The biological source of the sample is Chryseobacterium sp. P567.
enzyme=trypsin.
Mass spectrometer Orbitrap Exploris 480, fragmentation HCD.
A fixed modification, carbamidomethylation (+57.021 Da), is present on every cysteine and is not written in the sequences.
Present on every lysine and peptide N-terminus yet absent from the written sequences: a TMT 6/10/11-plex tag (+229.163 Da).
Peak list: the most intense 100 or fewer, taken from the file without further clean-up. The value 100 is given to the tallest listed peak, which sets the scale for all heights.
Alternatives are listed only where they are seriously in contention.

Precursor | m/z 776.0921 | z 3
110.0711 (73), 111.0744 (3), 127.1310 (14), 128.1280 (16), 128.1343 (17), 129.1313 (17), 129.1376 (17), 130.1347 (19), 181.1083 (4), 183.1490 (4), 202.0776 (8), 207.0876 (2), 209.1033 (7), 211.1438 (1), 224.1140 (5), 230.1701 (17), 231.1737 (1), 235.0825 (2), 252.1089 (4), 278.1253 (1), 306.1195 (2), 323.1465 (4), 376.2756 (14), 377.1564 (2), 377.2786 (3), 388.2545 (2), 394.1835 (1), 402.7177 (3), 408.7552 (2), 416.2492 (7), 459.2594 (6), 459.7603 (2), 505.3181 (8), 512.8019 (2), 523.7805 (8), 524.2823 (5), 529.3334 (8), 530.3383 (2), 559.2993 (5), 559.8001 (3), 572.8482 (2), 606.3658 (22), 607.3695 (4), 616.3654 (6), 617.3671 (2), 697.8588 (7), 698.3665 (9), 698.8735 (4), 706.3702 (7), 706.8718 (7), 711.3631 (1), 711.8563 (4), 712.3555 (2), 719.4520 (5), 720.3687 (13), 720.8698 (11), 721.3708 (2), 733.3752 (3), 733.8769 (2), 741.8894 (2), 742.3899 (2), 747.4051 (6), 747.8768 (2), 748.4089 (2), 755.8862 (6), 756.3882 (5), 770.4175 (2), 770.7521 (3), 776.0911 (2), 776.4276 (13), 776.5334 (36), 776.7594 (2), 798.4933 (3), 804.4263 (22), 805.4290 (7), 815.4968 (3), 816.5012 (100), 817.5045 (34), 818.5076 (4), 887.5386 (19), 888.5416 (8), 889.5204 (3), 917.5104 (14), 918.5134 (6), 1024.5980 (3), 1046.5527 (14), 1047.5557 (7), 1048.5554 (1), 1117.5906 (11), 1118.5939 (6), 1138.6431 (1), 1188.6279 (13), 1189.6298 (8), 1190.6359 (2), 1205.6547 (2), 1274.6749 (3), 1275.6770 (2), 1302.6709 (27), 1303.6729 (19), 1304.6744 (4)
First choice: WISMGIEAANHAPITEK (confident, 99%)
Formula: C99[13C]8H170N24[15N]2O29S
Error: -0.5 ppm
Intensity explained: 84%
Bond coverage: 16 of 16
Protein: Methylcrotonoyl-CoA carboxylase (AOB46_18160, A0A0N0IUJ9)
Order not shown by the fragments: none
Interpreted peaks:
110.07: imm. H
111.07: imm. H isotope
127.13: tag reporter
128.13: tag reporter
128.13: tag reporter
129.13: tag reporter
129.14: tag reporter
130.13: tag reporter
181.11: HA-CO internal
183.15: PI-CO internal
209.10: HA internal
211.14: PI internal
224.11: NH-CO internal
230.17: tag ion
231.17: tag ion isotope
252.11: NH internal
323.15: ANH internal
376.28: y_1
377.28: y_1 isotope
388.25: a_1
394.18: AANH internal
408.76: y_5^2
416.25: b_1
505.32: y_2
512.80: y_7^2
529.33: b_2
530.34: b_2 isotope
606.37: y_3
607.37: y_3 isotope
616.37: b_3
617.37: b_3 isotope
711.36: b_11-H2O^2
711.86: b_11-NH3^2
712.36: b_11-NH3^2 isotope
719.45: y_4
720.37: b_11^2
720.87: b_11^2 isotope
721.37: b_11^2 2nd isotope
747.41: b_4
748.41: b_4 isotope
755.89: b_12^2
756.39: b_12^2 isotope
770.42: precursor-NH3^3
770.75: precursor-NH3^3 isotope
776.09: precursor^3
776.43: a_5
798.49: y_5-H2O
804.43: b_5
805.43: b_5 isotope
816.50: y_5
817.50: y_5 isotope
818.51: y_5 2nd isotope
887.54: y_6
888.54: y_6 isotope
889.52: a_6
917.51: b_6
918.51: b_6 isotope
1024.60: y_7
1046.55: b_7
1047.56: b_7 isotope
1048.56: b_7 2nd isotope
1117.59: b_8
1118.59: b_8 isotope
1138.64: y_8
1188.63: b_9
1189.63: b_9 isotope
1190.64: b_9 2nd isotope
1274.67: a_10
1275.68: a_10 isotope
1302.67: b_10
1303.67: b_10 isotope
1304.67: b_10 2nd isotope